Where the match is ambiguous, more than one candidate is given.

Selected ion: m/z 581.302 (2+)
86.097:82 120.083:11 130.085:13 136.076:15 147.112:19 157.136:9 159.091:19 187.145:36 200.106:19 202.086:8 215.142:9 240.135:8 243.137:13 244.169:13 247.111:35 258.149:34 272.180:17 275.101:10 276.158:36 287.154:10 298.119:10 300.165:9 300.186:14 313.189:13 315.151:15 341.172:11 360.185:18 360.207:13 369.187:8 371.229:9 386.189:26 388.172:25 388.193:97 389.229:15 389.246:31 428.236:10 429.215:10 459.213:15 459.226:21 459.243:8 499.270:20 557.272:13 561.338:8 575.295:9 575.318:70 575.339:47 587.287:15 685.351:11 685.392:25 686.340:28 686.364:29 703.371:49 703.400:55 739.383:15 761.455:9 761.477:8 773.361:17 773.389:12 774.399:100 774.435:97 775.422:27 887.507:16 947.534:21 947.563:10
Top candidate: (-17.03)-QYLAQWLEK
How sure: 99%
Elemental formula: C56H80N12O15
Monoisotopic mass: 1160.5866 Da
Backbone bonds with an ion: 7 of 8
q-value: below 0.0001
Protein: Signal transducer and activator of transcription 1-alpha/beta (STAT1, P42224)
Precursor neutral mass: 1160.589 Da
Residues whose order the peaks leave open: Q1-Y2
Annotation: 86.097 = L/I immonium; 130.085 = y1-NH3; 136.076 = Y immonium; 147.112 = y1; 159.091 = W immonium; 243.137 = int(LE); 247.111 = a2; 258.149 = y2-H2O; 275.101 = b2; 276.158 = y2; 313.189 = int(LAQ); 360.185 = a3; 371.229 = y3-H2O; 388.193 = b3; 389.246 = y3; 429.215 = int(WLE); 459.226 = b4; 499.270 = int(LAQW); 557.272 = int(QWLE); 575.318 = y4; 587.287 = b5; 686.340 = y5-NH3; 703.371 = y5; 773.361 = b6; 774.399 = y6; 887.507 = y7

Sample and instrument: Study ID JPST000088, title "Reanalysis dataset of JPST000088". The sample was sourced from Homo sapiens. Peptides were generated by digestion with trypsin. Instrument = TripleTOF 5600.